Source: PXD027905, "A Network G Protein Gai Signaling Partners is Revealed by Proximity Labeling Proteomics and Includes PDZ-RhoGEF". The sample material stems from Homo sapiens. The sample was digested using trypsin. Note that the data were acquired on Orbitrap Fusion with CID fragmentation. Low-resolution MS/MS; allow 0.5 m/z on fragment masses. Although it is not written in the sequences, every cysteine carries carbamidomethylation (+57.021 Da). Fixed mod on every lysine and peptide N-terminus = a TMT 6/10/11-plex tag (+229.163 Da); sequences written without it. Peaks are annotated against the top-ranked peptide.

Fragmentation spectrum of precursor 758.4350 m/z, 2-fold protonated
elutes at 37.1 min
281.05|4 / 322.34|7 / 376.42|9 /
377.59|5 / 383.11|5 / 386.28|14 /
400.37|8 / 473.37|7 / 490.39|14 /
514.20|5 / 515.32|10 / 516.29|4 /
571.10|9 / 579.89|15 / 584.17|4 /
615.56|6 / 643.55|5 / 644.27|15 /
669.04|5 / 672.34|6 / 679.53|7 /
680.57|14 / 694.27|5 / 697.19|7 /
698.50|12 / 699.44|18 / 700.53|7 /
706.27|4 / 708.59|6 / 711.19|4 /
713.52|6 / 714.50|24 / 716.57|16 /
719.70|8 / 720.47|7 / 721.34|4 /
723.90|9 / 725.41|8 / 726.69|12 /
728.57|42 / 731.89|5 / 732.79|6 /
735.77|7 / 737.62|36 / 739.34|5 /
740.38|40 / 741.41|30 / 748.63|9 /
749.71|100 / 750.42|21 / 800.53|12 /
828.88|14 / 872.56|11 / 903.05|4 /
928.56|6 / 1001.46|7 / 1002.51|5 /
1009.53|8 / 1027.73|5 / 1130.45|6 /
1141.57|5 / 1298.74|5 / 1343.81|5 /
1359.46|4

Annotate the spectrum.
  376.42 y1
  490.39 y2
  716.57 y4
  872.56 y5
  386.28 b1
  515.32 b2
  644.27 b3
  800.53 b4
  571.10 b7++
  473.37 y2-NH3
  698.50 y4-H2O
  699.44 y4-NH3
  1009.53 b6-NH3
  749.71 parent-H2O++
  516.29 b2 isotope
  700.53 y4-NH3 isotope

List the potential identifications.
1. REERPENK (prob. 0.99)

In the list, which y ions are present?
y1, y2, y4 and y5.